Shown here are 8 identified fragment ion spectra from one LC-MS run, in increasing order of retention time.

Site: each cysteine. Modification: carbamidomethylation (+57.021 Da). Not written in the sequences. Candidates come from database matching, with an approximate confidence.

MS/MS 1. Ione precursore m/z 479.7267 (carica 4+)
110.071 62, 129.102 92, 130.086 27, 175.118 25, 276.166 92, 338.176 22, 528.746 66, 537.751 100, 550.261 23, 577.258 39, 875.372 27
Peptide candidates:
1) RVECSDQKAPPAGEDTR - 90%
Precursor error: -4.0 ppm
Cleavages seen: 5 of 16
Annotation:
175.12	y1
276.17	y2
528.75	b9-H2O++
537.75	b9++
577.26	y5
875.37	b7

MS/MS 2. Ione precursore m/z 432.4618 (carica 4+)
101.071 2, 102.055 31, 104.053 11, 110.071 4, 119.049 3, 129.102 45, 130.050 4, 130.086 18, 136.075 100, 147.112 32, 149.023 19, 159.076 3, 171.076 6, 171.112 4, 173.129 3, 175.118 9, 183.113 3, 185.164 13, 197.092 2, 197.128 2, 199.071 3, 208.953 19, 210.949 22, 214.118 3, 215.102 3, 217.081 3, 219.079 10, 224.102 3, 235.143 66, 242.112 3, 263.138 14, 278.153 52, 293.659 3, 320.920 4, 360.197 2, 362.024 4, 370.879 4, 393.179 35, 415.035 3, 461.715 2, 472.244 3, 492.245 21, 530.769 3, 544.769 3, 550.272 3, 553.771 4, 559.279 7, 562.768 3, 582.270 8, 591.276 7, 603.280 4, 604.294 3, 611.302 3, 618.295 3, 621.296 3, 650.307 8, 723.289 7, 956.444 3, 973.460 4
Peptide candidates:
1) YVNKKEQESEVDMK - 90%
Precursor error: -3.6 ppm
Cleavages seen: 6 of 13
Annotation:
101.07	Imm-Q
102.06	Imm-E
104.05	Imm-M
129.10	y1-H2O
130.09	y1-NH3
136.08	Imm-Y
147.11	y1
197.09	y3++
199.07	int(ES-H2O)
214.12	int(VN)
215.10	int(VD)
217.08	int(ES)
235.14	a2
263.14	b2
278.15	y2
393.18	y3
492.25	y4
544.77	b9-H2O++
553.77	b9++
603.28	y5-H2O
618.30	b10++
621.30	y5

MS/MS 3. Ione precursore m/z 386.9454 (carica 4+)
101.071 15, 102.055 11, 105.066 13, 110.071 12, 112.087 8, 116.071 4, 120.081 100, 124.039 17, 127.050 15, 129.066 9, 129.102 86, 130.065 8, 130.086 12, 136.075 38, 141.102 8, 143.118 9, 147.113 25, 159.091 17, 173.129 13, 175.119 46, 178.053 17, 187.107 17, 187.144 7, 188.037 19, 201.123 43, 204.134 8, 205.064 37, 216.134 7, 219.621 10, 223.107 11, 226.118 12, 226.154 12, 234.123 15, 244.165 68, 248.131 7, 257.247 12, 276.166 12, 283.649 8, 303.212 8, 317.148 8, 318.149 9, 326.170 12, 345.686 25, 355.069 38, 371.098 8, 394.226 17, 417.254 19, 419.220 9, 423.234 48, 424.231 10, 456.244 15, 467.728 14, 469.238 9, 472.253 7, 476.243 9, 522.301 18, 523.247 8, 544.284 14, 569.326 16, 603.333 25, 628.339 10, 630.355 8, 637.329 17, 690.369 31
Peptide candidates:
1) SKSYGANFSWNKR - 99%
Precursor error: -0.4 ppm
Cleavages seen: 9 of 12
Annotation:
112.09	Imm-R-NH3
120.08	Imm-F
136.08	Imm-Y
159.09	Imm-W
175.12	y1
216.13	b2
303.21	y2
345.69	y5++
417.25	y3
419.22	y6++
467.73	y7-NH3++
476.24	y7++
523.25	b5
603.33	y4
690.37	y5

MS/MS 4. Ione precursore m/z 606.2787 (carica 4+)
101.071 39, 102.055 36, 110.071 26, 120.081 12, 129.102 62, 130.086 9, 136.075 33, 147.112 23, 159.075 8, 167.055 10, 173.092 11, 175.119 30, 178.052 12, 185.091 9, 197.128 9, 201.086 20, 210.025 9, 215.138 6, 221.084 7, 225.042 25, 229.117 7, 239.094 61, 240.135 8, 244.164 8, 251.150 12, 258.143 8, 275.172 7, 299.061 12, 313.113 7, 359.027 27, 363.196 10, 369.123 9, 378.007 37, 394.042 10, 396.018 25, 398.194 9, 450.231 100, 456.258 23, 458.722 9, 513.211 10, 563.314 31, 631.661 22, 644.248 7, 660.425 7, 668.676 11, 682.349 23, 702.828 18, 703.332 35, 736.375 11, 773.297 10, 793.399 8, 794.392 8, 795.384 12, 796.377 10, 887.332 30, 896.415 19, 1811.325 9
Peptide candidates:
1) LHM[Oxidation]DMENLQEEKDTEISSTR - 95%
Precursor error: +2.8 ppm
Cleavages seen: 10 of 19
Annotation:
101.07	Imm-Q
102.06	Imm-E
110.07	Imm-H
175.12	y1
251.15	b2
363.20	y3
450.23	y4
513.21	b4
563.31	y5
644.25	b5
702.83	y12-H2O++
703.33	y12-NH3++
773.30	b6
793.40	y7
887.33	b7

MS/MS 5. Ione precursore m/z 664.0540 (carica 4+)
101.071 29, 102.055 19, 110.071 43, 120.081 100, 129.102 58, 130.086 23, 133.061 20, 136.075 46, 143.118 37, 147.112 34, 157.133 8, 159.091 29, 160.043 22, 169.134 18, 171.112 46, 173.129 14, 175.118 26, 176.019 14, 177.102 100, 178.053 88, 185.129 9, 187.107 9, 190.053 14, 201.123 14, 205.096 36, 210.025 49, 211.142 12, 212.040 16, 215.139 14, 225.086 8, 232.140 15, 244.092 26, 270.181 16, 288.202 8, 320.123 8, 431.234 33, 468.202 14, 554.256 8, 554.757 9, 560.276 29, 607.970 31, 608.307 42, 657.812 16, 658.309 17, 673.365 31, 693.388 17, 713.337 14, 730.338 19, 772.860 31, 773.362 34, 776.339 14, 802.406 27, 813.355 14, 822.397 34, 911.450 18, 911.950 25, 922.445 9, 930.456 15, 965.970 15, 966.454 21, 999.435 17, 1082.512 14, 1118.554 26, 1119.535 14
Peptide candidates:
1) GFDQQM[Oxidation]SSLVTEHMESHGTQFLK - 90%
Precursor error: -3.0 ppm
Cleavages seen: 9 of 22
Annotation:
101.07	Imm-Q
102.06	Imm-E
110.07	Imm-H
120.08	Imm-F
129.10	y1-H2O
130.09	y1-NH3
147.11	y1
177.10	a2
205.10	b2
320.12	b3
657.81	y11++
658.31	y11++ isotope
693.39	y6
713.34	y12-H2O++
772.86	y13++
773.36	y13++ isotope
822.40	y14++
922.45	y16++
965.97	y17++

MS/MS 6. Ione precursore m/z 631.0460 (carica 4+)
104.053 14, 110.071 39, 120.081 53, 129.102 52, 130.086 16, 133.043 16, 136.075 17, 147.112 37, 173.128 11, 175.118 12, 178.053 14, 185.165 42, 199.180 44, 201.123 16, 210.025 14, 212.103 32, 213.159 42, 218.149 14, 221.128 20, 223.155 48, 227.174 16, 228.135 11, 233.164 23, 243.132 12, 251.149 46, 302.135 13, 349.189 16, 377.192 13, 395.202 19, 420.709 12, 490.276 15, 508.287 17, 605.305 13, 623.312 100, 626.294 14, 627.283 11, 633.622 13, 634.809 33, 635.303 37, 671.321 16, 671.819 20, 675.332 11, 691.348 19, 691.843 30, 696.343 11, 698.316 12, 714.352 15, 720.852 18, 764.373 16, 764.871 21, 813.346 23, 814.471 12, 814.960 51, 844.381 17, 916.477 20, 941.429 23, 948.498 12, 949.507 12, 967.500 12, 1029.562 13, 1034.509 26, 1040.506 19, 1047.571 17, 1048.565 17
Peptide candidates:
1) HIGSIDPNCSVSDVVKDAYDMAK - 99%
Precursor error: -3.0 ppm
Cleavages seen: 16 of 22
Annotation:
104.05	Imm-M
110.07	Imm-H
129.10	y1-H2O
130.09	y1-NH3
133.04	Imm-C(cam)
136.08	Imm-Y
147.11	y1
201.12	y2-NH3
212.10	int(PN)
218.15	y2
223.16	a2
251.15	b2
302.14	int(VSD)
349.19	y3
377.19	b4-H2O
395.20	b4
490.28	b5-H2O
508.29	b5
605.31	b6-H2O
623.31	b6
627.28	y5
633.62	y17+++
671.32	y12++
671.82	y12++ isotope
698.32	y6
720.85	y13++
764.37	y14++
764.87	y14++ isotope
813.35	y7
844.38	y15++
941.43	y8
1040.51	y9

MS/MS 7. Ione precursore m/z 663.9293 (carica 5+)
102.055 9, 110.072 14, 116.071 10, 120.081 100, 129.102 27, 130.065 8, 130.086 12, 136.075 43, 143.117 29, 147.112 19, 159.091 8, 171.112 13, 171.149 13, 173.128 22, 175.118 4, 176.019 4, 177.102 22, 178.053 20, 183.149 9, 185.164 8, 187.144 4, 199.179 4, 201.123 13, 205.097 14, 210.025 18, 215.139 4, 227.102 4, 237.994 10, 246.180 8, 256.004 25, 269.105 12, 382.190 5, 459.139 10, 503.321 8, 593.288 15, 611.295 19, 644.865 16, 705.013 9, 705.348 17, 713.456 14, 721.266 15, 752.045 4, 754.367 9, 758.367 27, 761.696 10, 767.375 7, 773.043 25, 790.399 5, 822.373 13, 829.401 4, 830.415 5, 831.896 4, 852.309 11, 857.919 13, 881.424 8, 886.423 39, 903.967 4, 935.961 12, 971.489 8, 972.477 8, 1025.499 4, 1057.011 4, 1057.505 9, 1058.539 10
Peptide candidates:
1) MHLASAFAGIGFGNAGVHLCHGM[Oxidation]SYPISGLVK - 90%
Precursor error: -1.5 ppm
Cleavages seen: 15 of 31
Annotation:
110.07	Imm-H
120.08	Imm-F
129.10	y1-H2O
130.09	y1-NH3
136.08	Imm-Y
143.12	int(GI-CO)
147.11	y1
171.11	int(GI)
173.13	int(IS-CO)
177.10	int(GF-CO)
201.12	int(IS)
205.10	int(GF)
246.18	y2
269.11	b2
382.19	b3
503.32	y5
593.29	b6-H2O
611.30	b6
705.01	y20+++
705.35	y20+++ isotope
713.46	y7
758.37	b7
773.04	y22+++
829.40	b8
857.92	y15++
886.42	b9
903.97	y17-CH4SO++
935.96	y17++
971.49	y18++
1057.01	y20++
1057.51	y20++ isotope

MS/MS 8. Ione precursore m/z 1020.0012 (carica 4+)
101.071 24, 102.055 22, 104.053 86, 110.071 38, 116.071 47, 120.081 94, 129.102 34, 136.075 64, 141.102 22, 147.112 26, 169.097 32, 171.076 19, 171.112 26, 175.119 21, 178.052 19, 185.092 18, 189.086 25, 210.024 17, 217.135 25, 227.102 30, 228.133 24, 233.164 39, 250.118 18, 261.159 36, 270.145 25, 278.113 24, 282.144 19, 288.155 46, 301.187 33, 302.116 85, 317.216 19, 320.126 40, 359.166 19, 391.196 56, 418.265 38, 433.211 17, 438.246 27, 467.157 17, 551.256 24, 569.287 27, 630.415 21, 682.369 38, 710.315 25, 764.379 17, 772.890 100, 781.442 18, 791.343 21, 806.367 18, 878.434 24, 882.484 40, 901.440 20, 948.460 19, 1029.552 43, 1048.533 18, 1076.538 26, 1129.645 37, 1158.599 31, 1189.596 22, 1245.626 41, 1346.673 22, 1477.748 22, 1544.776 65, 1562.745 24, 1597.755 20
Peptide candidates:
1) STMINYLLGLEDTRYQLYTGAEPTTSEFTVLMHGPK - 90%
Precursor error: -3.8 ppm
Cleavages seen: 17 of 35
Annotation:
101.07	Imm-Q
102.06	Imm-E
104.05	Imm-M
110.07	Imm-H
120.08	Imm-F
129.10	y1-H2O
136.08	Imm-Y
147.11	y1
171.08	b2-H2O
171.11	int(LG)
189.09	b2
227.10	int(EP)
228.13	int(IN)
250.12	int(NY-CO)
278.11	int(NY)
301.19	y3
302.12	b3-H2O
320.13	b3
391.20	int(INY)
433.21	b4
438.25	y4
569.29	y5
682.37	y6
710.32	b6
764.38	y14-NH3++
772.89	y14++
781.44	y7
806.37	b7-NH3
882.48	y8
901.44	y17++
1029.55	y9
1158.60	y10
1245.63	y11
1346.67	y12
1544.78	y14
1562.75	y28-NH3++

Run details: Organisms in this study: Homo sapiens and Mus musculus. The sample: material: heart; time: adult (90 days); extract: mitochondria-enriched protein extract. Enzymatic digestion was performed using trypsin. Data acquired on Q Exactive.